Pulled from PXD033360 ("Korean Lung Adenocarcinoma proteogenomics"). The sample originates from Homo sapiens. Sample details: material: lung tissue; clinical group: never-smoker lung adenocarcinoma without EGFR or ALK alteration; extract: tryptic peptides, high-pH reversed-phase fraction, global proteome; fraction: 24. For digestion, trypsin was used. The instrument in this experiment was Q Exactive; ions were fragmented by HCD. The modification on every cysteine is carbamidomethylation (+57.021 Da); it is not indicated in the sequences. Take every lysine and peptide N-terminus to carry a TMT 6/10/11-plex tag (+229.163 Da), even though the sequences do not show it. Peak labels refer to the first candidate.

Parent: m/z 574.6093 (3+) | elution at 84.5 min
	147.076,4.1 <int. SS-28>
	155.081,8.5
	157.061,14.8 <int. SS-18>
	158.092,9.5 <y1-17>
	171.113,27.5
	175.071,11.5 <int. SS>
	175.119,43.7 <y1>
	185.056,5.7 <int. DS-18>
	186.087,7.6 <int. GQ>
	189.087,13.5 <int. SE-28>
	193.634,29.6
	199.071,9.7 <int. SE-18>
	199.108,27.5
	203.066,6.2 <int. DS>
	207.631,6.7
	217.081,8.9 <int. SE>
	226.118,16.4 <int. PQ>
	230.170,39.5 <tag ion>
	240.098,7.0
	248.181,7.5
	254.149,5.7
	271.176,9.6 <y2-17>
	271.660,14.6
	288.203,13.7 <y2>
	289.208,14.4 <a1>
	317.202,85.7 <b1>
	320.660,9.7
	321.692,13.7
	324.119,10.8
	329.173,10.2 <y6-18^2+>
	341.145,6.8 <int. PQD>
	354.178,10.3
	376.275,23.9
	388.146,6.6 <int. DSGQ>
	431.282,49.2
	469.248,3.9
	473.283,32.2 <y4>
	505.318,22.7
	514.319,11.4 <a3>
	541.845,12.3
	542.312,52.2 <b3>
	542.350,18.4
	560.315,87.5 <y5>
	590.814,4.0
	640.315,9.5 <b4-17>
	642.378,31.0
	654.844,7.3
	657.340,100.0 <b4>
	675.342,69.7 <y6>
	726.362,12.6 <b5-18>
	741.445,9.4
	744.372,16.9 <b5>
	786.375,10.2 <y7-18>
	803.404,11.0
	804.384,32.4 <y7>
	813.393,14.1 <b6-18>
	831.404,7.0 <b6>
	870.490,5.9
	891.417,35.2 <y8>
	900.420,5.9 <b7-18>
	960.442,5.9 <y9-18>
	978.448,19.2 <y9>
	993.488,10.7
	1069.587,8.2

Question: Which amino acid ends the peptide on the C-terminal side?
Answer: Arginine, R.

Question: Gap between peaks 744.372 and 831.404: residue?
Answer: The spacing of 87.032 matches serine (S), whose residue mass is 87.032.

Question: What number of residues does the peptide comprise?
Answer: The peptide is 14 residues long.

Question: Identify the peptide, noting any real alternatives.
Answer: SPQDSSSEDSGQLR
Certainty: near certain, 99%

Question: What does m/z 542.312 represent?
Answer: You are looking at b3 at m/z 542.312, which corresponds to the first 3 residues (SPQ), charge 1+.